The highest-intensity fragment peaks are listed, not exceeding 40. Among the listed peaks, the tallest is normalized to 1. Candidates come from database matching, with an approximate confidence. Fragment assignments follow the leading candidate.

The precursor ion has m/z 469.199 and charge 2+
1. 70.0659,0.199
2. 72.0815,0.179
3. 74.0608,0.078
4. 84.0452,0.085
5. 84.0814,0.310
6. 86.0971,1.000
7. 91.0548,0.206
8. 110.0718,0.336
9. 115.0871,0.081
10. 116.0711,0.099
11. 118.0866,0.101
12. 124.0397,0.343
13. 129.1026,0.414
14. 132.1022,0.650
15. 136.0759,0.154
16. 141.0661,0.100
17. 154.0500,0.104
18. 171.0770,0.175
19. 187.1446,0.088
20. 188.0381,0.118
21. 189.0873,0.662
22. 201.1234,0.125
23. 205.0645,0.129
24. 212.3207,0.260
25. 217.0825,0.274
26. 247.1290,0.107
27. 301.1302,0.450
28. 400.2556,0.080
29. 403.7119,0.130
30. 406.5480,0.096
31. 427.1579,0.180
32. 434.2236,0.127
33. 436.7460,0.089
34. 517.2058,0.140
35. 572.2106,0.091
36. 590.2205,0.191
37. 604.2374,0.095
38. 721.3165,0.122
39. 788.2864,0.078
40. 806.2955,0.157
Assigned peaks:
| m/z | ion |
|---|---|
| 84.0452 | imm E-H2O |
| 86.0971 | imm L/I |
| 110.0718 | imm H |
| 132.1022 | y1 |
| 136.0759 | imm Y |
| 189.0873 | a2 |
| 217.0825 | b2 |
| 247.1290 | y2 |
| 301.1302 | internal YH |
| 427.1579 | internal HSSD |
| 517.2058 | b4 |
| 604.2374 | b5 |
| 721.3165 | y6 |
| 788.2864 | b7-H2O |
| 806.2955 | b7 |
Call: SEYHSSDL, almost certain, 99%
Modifications: none | Elemental formula: C39H56N10O17 | Intensity explained: 53% | Observed mass: 936.383 Da | Order not fixed by the main ion series: S1-E2, Y3-H4

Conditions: The sample analysed here came from Homo sapiens. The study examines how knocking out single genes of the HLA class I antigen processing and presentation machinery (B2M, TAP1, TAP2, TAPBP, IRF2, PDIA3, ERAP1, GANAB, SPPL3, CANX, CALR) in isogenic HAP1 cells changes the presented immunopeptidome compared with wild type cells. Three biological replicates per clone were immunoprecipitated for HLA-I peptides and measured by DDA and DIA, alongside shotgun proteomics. No enzymatic digestion preceded the measurement of these peptides. MS2 spectra: HCD, acquired on Q Exactive HF.